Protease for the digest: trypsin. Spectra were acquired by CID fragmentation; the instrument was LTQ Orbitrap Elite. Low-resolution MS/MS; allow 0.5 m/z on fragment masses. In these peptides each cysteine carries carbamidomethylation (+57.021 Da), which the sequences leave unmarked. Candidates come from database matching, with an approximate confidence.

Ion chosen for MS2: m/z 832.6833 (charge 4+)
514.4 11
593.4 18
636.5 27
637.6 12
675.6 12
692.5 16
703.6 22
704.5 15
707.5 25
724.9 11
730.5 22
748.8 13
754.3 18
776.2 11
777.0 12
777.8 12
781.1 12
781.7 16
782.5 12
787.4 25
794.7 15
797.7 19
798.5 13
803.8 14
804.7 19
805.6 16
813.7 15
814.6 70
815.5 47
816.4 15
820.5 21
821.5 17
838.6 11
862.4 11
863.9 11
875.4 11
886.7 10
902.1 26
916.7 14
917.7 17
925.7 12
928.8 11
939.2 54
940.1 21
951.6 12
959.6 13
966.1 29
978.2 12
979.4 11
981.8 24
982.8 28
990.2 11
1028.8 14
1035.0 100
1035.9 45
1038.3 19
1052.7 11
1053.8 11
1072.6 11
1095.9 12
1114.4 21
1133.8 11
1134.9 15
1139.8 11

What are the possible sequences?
{"LLGDDPKEEEKLESHLQNLSTLMAPTYKK": "99%"}

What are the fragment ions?
514.4 [b5], 636.5 [y5], 637.6 [y5 M+1], 707.5 [y6], 804.7 [y14^2+], 838.6 [y7], 916.7 [y16^2+], 917.7 [b16^2+], 939.2 [y24^3+], 951.6 [y8], 1052.7 [y9], 1139.8 [y10]

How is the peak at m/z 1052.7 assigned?
m/z 1052.7 represents y9, namely the last 9 residues (TLMAPTYKK), charge 1+.

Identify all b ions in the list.
b5 and b16.

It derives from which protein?
Methylcytosine dioxygenase TET2 (TET2, Q6N021), residues 1311 to 1339.

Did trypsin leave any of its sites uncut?
Yes; the enzyme missed 3, after K7, K11 and K28.